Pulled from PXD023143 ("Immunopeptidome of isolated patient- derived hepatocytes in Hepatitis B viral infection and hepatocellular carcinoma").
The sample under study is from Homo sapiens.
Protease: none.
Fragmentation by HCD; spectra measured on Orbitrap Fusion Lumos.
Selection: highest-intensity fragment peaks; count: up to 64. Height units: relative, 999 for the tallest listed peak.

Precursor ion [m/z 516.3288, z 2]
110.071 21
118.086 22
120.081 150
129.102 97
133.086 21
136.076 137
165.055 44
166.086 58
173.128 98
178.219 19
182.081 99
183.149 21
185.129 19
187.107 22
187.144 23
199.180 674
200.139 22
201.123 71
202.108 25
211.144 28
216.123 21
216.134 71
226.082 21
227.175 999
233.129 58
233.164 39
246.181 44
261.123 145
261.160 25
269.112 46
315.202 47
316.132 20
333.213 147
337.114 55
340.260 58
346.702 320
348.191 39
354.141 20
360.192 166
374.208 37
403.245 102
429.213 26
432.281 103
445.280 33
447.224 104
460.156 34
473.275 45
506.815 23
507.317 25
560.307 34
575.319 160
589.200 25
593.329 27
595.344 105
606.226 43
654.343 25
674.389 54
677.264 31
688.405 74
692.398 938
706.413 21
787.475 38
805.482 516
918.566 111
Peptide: ILLPYVSKV
Probability: 0.99
Could also be: none close
Modifications: none
Monoisotopic mass: 1030.6427 Da
Mass error: +0.4 ppm
Matched intensity: 78%
Bonds covered: 8 of 8
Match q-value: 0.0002
Protein: Endosomal/lysosomal proton channel TMEM175 (TMEM175, Q9BSA9)
Organism: Homo sapiens
Precursor neutral mass: 1030.643 Da
Order not shown by the fragments: none
Peak annotations: 118.086 y1; 136.076 imm. Y; 183.149 internal LP-28; 187.107 internal VS; 199.180 a2; 211.144 internal LP; 216.134 internal SK; 227.175 b2; 233.129 internal PY-28; 246.181 y2; 261.123 internal PY; 315.202 y3-18; 333.213 y3; 340.260 b3; 346.702 y6^2; 360.192 internal PYV; 374.208 internal LPY; 403.245 y7^2; 432.281 y4; 447.224 internal PYVS; 473.275 internal LPYV; 575.319 internal PYVSK; 595.344 y5; 674.389 y6-18; 692.398 y6; 787.475 y7-18; 805.482 y7; 918.566 y8